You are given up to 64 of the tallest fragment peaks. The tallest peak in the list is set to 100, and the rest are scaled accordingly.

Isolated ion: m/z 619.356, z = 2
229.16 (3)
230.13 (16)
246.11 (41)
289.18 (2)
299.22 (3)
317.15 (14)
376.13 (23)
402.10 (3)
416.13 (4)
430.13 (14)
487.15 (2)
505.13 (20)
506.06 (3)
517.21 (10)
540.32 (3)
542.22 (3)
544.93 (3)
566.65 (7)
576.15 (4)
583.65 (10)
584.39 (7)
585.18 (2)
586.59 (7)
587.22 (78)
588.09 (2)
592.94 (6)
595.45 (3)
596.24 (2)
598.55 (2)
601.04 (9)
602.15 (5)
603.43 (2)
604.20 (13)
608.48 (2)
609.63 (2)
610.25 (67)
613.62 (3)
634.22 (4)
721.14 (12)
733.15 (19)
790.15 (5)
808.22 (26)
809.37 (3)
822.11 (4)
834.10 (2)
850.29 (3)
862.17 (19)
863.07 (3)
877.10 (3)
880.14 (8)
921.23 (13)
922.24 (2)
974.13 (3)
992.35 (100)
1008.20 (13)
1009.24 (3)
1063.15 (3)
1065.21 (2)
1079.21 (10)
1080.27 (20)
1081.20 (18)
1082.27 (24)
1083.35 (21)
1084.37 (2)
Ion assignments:
y(1): 376.13
y(2): 505.13
y(3): 634.22
y(4): 721.14
y(5): 808.22
y(6): 921.23
b(1): 317.15
b(2): 430.13
b(3): 517.21
b(4): 604.20
b(5): 733.15
b(6): 862.17
y(2)-18: 487.15
y(5)-18: 790.15
a(1): 289.18
a(2): 402.10
a(4): 576.15
precursor-18^2+: 610.25
y(2) 13C: 506.06
y(5) 13C: 809.37
b(6) 13C: 863.07
y(6) 13C: 922.24
Best match: (tmt)-SLSSEEK(tmt) (confidence 0.98)
Modifications: a TMT 6/10/11-plex tag on the N-terminus and a TMT 6/10/11-plex tag on K7
Monoisotopic mass: 1236.6967 Da
Matched intensity: 38%
Backbone bonds with an ion: 6 of 6
Neutral mass: 1236.697 Da

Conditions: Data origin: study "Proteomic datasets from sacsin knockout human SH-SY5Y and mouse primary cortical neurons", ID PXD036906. Derived from Mus musculus. Protein digestion was performed with trypsin. The technique used to fragment the peptides was CID. The fragment scans are low resolution (about ±0.5 m/z).